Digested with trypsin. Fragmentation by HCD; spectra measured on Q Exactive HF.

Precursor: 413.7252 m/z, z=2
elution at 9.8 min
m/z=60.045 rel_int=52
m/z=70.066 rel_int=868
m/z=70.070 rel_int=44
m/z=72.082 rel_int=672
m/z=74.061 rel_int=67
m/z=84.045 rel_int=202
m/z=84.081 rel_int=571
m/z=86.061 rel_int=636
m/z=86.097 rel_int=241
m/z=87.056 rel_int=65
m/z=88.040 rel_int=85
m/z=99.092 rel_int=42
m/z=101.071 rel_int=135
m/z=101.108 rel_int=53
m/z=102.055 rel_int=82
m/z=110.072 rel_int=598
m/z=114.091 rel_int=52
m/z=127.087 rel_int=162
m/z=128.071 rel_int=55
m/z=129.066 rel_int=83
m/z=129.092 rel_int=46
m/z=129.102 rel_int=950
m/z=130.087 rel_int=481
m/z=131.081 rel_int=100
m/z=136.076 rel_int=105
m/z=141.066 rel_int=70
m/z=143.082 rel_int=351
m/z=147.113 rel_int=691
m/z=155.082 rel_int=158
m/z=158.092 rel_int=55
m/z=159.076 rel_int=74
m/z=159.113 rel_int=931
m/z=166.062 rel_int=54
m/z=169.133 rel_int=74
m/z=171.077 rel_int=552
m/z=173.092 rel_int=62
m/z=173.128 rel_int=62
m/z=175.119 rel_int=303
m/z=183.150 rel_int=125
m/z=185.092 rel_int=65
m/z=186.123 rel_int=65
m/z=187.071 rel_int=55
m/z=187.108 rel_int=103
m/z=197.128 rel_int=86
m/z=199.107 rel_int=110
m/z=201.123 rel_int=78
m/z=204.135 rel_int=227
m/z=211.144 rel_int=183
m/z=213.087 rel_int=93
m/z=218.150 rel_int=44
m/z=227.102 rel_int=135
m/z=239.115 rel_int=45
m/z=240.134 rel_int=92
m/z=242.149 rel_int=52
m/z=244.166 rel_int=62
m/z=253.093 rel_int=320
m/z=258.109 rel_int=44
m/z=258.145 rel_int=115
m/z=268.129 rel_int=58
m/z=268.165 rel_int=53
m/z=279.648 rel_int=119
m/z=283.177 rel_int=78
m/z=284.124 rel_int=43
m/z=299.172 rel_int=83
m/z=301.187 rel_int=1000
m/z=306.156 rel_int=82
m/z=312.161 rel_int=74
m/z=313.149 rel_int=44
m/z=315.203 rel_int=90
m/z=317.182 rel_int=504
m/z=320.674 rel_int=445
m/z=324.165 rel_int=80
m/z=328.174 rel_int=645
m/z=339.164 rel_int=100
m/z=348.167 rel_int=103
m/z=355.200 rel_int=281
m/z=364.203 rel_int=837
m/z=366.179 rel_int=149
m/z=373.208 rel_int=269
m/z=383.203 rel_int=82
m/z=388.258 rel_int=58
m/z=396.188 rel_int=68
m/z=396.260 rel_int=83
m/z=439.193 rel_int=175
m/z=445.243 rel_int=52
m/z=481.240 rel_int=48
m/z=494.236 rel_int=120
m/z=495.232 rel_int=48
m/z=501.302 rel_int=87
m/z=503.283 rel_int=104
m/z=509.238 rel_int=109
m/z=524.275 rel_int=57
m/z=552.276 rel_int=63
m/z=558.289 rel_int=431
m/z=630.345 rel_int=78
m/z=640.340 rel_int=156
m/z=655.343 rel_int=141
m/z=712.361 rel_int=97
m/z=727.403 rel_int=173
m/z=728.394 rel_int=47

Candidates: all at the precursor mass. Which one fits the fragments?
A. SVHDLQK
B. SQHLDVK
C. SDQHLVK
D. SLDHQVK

A
Matched b and y ions per candidate: 9 for A, 1 for B, 1 for C and 2 for D.

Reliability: 95%
What each peak is:
60.045	a1+
72.082	V immonium
84.045	Q-NH3 immonium
84.081	K-NH3 immonium
86.097	L/I immonium
88.040	D immonium
101.071	Q immonium
101.108	K immonium
110.072	H immonium
129.102	y1-H2O+
130.087	y1-NH3+
147.113	y1+
159.113	a2+
187.108	b2+
258.145	y2-NH3+
306.156	b3-H2O+
312.161	y5-NH3++
320.674	y5++
324.165	b3+
366.179	int(HDL)
388.258	y3+
439.193	b4+
494.236	int(HDLQ)
503.283	y4+
552.276	b5+
640.340	y5+